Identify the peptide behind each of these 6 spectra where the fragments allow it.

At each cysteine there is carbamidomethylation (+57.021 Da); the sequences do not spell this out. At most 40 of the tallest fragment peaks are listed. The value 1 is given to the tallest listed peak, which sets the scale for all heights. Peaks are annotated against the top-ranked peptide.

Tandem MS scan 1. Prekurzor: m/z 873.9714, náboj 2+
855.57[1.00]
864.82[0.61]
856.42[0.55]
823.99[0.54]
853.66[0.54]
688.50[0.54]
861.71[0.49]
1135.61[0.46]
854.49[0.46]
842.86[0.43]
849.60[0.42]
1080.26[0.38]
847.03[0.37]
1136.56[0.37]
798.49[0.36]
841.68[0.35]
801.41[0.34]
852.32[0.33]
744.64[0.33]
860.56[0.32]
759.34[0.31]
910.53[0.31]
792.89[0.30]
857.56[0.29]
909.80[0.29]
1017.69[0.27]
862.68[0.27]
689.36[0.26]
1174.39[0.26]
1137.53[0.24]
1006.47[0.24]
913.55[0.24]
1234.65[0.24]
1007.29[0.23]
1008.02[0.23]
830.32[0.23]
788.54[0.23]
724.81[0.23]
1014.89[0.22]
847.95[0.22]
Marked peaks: 1006.47 is y(10); 1135.61 is y(11) +E; 1234.65 is y(12) +V; 823.99 is y(16)^2; 864.82 is precursor-H2O^2; 1136.56 is y(11)+i
Assignment: VPLTTVEEFEAAVAAAK isolated at M+1 [favoured]
Precursor neutral mass: 1745.928 Da (M+1 peak)

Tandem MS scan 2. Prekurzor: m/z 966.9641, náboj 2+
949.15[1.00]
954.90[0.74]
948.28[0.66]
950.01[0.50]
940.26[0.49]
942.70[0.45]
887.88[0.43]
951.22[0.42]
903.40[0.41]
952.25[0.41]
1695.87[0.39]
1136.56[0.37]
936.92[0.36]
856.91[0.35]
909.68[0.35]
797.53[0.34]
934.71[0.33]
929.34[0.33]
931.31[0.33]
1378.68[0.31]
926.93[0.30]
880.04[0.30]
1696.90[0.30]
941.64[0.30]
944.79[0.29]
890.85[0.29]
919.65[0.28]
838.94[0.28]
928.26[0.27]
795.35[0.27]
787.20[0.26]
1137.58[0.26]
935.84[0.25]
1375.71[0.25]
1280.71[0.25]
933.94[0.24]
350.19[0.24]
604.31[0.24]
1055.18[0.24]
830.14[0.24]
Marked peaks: 604.31 is y(6); 1136.56 is y(11); 1378.68 is y(14) +GNA; 1695.87 is y(16) +MW; 350.19 is b(3)-H2O; 1137.58 is y(11)+i; 1696.90 is y(16)+i
Assignment: HVMWGNAFANTVASANNK isolated at M+1 [uncertain]
Precursor neutral mass: 1931.914 Da (M+1 peak)

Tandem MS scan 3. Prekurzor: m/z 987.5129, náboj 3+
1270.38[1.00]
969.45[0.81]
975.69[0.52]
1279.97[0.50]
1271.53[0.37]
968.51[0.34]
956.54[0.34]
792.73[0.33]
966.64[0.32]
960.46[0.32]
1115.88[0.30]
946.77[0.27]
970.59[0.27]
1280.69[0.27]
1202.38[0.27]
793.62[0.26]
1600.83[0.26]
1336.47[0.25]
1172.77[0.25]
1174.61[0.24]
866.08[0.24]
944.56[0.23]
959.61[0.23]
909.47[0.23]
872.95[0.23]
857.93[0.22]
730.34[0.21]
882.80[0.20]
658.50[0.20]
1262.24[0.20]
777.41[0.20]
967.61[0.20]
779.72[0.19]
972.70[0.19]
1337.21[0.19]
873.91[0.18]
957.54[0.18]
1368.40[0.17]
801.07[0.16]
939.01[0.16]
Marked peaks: 730.34 is y(6); 1270.38 is y(22)^2; 956.54 is b(9); 658.50 is b(12)^2 +PVY; 779.72 is b(14)^2 +IE; 944.56 is b(17)^2 +NTD; 1115.88 is b(20)^2 +NDI; 1172.77 is b(21)^2 +N; 1279.97 is b(23)^2 +TI; 1336.47 is b(24)^2 +I; 957.54 is b(9)+i
Assignment: AHIVPSTHIPVYIENTDNDINTIINR isolated at M+1 [favoured]
Precursor neutral mass: 2959.517 Da (M+1 peak)

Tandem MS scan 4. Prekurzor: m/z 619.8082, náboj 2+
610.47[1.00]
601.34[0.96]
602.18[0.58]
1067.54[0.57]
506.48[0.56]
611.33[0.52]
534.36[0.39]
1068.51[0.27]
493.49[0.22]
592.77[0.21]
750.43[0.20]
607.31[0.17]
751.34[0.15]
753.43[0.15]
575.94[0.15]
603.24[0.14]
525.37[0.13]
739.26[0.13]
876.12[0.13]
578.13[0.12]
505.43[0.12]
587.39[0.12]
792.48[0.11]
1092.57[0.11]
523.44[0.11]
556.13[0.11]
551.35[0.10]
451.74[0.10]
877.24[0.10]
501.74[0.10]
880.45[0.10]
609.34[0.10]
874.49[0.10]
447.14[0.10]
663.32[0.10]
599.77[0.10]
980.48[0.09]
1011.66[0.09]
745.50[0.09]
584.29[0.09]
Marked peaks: 493.49 is y(4); 750.43 is y(7) +EGA; 980.48 is y(9) +TE; 1067.54 is y(10) +S; 534.36 is y(10)^2; 745.50 is b(8); 610.47 is precursor-H2O^2; 1068.51 is y(10)+i
Assignment: AVSTEEGAQFAK isolated at M+1 [favoured]
Precursor neutral mass: 1237.602 Da (M+1 peak)

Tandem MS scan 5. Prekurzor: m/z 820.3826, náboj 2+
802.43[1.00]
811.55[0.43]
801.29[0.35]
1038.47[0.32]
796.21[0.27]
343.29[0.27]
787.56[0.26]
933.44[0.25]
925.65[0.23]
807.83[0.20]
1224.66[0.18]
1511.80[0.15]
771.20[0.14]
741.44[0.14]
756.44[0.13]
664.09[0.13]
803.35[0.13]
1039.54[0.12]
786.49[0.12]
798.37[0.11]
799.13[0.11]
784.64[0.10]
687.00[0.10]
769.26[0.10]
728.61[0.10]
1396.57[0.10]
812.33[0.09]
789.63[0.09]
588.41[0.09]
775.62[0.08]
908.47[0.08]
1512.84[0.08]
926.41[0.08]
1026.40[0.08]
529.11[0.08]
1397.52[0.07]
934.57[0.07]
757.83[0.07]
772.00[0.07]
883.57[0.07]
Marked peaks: 796.21 is y(6); 925.65 is y(7) +E; 1038.47 is y(8) +I; 1224.66 is y(10) +SV; 1396.57 is y(12) +GD; 1511.80 is y(13) +N(deam); 756.44 is y(13)^2; 908.47 is y(7)-NH3; 811.55 is precursor-H2O^2; 1039.54 is y(8)+i; 1397.52 is y(12)+i; 1512.84 is y(13)+i
Assignment: KN(deam)GDSVIEYNTENR [probable]
Modifications: deamidation on N2
Molecular formula: C67H106N20O28
Matched intensity: 33%
Precursor neutral mass: 1638.751 Da

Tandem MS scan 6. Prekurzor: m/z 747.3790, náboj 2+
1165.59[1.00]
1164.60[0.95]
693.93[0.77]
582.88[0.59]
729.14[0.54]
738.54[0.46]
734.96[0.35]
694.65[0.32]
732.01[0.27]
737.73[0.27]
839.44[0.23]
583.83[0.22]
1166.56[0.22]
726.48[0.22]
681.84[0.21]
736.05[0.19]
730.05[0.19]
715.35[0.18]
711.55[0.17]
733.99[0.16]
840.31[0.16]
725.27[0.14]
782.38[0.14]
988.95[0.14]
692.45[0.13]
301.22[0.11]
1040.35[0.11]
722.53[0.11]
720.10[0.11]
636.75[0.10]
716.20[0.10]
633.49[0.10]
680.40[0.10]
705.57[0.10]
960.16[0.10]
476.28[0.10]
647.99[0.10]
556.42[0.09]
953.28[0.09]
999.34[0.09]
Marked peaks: 476.28 is y(4); 692.45 is y(6) +SE; 839.44 is y(7) +F; 1164.60 is y(10) +PEV; 582.88 is y(10)^2; 301.22 is a(4); 737.73 is precursor-H2O^2; 840.31 is y(7)+i
Assignment: GGTLPEVFSELMGR isolated at M+1 [uncertain]
Precursor neutral mass: 1492.743 Da (M+1 peak)

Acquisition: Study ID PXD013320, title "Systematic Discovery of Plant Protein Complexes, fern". The biological source of the sample is Ceratopteris richardii. Proteins were proteolysed with trypsin. MS instrument: Orbitrap Fusion. Fragment m/z values are accurate only to about 0.5.